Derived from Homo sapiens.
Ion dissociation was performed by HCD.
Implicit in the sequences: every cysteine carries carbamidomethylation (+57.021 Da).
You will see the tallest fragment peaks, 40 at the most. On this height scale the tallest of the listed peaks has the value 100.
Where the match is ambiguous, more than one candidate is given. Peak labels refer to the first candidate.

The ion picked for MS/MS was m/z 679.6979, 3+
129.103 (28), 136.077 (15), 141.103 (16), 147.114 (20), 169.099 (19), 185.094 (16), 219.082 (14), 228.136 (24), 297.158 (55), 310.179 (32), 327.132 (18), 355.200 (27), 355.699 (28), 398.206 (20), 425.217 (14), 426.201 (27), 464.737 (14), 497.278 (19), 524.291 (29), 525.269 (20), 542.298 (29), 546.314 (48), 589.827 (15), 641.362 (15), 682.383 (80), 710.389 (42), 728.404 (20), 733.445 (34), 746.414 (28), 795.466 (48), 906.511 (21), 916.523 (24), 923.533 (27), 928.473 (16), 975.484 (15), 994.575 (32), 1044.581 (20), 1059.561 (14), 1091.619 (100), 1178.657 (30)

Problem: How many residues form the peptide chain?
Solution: Its length is 20 residues.

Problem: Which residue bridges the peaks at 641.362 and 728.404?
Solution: The spacing of 87.042 matches serine (S), whose residue mass is 87.032.

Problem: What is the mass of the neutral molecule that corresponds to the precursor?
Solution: 2036.072 Da; that is (m/z − 1.00728) times 3.

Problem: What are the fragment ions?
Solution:
- y1, 147.114
- y2, 310.179
- y6, 682.383
- y7, 795.466
- y8, 923.533
- y9, 994.575
- y10, 1091.619
- y10^2, 546.314
- y11, 1178.657
- y11^2, 589.827
- b6, 542.298
- b7, 641.362
- b8, 728.404
- y1-H2O, 129.103
- y8-NH3, 906.511
- b4-NH3, 327.132
- b5-H2O, 425.217
- b5-NH3, 426.201
- b6-H2O, 524.291
- b6-NH3, 525.269
- b8-H2O, 710.389
- b10-H2O, 928.473
- internal PA-CO, 141.103
- internal PA, 169.099
- internal SP, 185.094
- internal SM, 219.082
- internal AGV, 228.136
- internal PAQ, 297.158
- imm. Y, 136.077

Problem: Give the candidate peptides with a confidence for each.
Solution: QSAGVVVSMSPAQLGTTIYK
Certainty: firm

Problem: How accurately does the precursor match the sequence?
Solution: We calculate m/z 679.6944, so the error is +5.2 ppm.

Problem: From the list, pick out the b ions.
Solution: b6, b7 and b8.

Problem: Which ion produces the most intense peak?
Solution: m/z 1091.619 is assigned as y10, that is, the last 10 residues (PAQLGTTIYK), charge 1+.

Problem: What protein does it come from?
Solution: Succinate--CoA ligase [ADP/GDP-forming] subunit alpha, mitochondrial (SUCLG1, P53597), residues 319 to 338.